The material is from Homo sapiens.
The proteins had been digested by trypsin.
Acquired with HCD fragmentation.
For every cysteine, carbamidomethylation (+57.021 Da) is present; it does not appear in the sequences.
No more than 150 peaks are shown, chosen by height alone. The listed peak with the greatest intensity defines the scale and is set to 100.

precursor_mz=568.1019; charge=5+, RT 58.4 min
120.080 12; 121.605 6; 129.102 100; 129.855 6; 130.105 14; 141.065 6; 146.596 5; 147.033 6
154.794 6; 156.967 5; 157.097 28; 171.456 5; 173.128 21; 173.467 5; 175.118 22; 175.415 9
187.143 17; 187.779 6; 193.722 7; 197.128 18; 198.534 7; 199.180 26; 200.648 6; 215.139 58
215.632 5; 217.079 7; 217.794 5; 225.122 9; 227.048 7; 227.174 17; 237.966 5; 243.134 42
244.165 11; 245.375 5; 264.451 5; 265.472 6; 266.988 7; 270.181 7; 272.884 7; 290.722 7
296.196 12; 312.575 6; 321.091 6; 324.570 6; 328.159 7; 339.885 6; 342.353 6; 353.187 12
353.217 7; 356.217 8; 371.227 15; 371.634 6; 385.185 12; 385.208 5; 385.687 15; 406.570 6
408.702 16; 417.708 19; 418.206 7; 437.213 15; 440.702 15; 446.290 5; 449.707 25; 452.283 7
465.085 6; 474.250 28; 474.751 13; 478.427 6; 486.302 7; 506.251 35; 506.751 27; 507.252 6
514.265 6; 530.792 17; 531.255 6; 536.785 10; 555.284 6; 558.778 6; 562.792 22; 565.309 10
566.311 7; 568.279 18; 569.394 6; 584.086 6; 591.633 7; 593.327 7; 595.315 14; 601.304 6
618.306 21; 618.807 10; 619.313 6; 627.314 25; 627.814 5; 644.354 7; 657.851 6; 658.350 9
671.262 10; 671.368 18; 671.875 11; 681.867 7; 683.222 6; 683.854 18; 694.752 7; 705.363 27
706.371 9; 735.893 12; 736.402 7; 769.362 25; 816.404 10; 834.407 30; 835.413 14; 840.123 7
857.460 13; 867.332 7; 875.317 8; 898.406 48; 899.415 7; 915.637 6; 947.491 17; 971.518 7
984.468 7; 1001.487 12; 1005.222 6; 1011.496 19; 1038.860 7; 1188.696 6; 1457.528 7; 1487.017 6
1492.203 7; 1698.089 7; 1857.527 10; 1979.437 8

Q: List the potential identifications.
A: GVITVKDGKTLNDELEIIEGM[Oxidation]KFDR (0.99)

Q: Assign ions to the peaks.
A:
mz,ion
175.118,y1 +R
437.213,y3 +FD
565.309,y4 +K
769.362,y6 +GM[Oxidation]
385.185,y6(2+)
898.406,y7 +E
449.707,y7(2+)
1011.496,y8 +I
506.251,y8(2+)
562.792,y9(2+) +I
627.314,y10(2+) +E
683.854,y11(2+) +L
514.265,y22(5+)
157.097,b2 +GV
270.181,b3 +I
371.227,b4 +T
671.368,b13(2+)
735.893,b14(2+) +E
705.363,y6-CH4SO
353.187,y6-CH4SO(2+)
834.407,y7-CH4SO
417.708,y7-CH4SO(2+)
440.702,y7-H2O(2+)
947.491,y8-CH4SO
474.250,y8-CH4SO(2+)
530.792,y9-CH4SO(2+)
595.315,y10-CH4SO(2+)
618.306,y10-H2O(2+)
353.217,b4-H2O
452.283,b5-H2O
129.102,a2
356.217,int(LEI)
120.080,F immonium
130.105,a2 M+1
418.206,y7-CH4SO(2+) M+1
474.751,y8-CH4SO(2+) M+1
506.751,y8(2+) M+1
507.252,y8(2+) M+2
566.311,y4 M+1
618.807,y10-H2O(2+) M+1
619.313,y10-H2O(2+) M+2
627.814,y10(2+) M+1
671.875,b13(2+) M+1
706.371,y6-CH4SO M+1
835.413,y7-CH4SO M+1
899.415,y7 M+1